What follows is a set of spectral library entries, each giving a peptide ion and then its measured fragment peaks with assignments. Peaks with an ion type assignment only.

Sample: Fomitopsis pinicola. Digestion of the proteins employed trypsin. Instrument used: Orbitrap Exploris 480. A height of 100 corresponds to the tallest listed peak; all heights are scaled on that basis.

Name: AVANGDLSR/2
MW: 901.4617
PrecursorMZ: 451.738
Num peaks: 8
143.118 83 a(2)
158.092 12 y(1)-17
171.113 44 b(2)
175.119 83 y(1)
375.236 19 y(3)
547.286 21 y(5)
661.331 38 y(6)
732.362 100 y(7)
Confidence: almost certain

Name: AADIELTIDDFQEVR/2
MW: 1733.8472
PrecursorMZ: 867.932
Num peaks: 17
143.083 16 b(2)
175.120 16 y(1)
243.136 18 internal IE
258.109 89 b(3)
274.189 12 y(2)
343.199 36 a(4)
344.149 12 internal IDD
358.163 17 internal DIE
371.193 21 b(4)
500.237 24 b(5)
678.354 25 y(5)
793.391 26 y(6)
908.406 56 y(7)
1021.495 53 y(8)
1122.543 100 y(9)
1235.636 76 y(10)
1364.670 43 y(11)
Confidence: almost certain

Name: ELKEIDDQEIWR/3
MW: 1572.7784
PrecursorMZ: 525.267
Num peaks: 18
159.093 22 Imm-W
175.119 70 y(1)
215.140 30 a(2)
243.132 10 b(2)
343.236 9 a(3)
344.173 16 y(2)-17
353.220 9 b(3)-18
361.198 100 y(2)
474.281 74 y(3)
482.260 44 b(4)-18
486.253 10 internal KEID
595.340 38 b(5)-18
603.323 77 y(4)
710.371 19 b(6)-18
714.362 39 y(5)-17
731.387 20 y(5)
825.406 17 b(7)-18
846.414 11 y(6)
Confidence: almost certain

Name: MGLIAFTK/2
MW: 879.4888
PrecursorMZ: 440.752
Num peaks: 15
120.081 35 Imm-F
129.103 48 y(1)-18
130.086 22 y(1)-17
147.113 47 y(1)
161.074 23 a(2)
189.070 69 b(2)
248.161 77 y(2)
284.198 31 internal GLI
302.153 29 b(3)
355.234 39 internal GLIA
395.230 47 y(3)
466.266 100 y(4)
579.349 42 y(5)
692.435 33 y(6)
749.453 94 y(7)
Confidence: almost certain

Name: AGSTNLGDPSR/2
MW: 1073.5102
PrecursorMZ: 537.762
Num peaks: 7
129.066 17 b(2)
175.120 28 y(1)
189.088 10 internal ST
359.203 100 y(3)
531.251 70 y(5)
644.338 14 y(6)
758.380 37 y(7)
Confidence: almost certain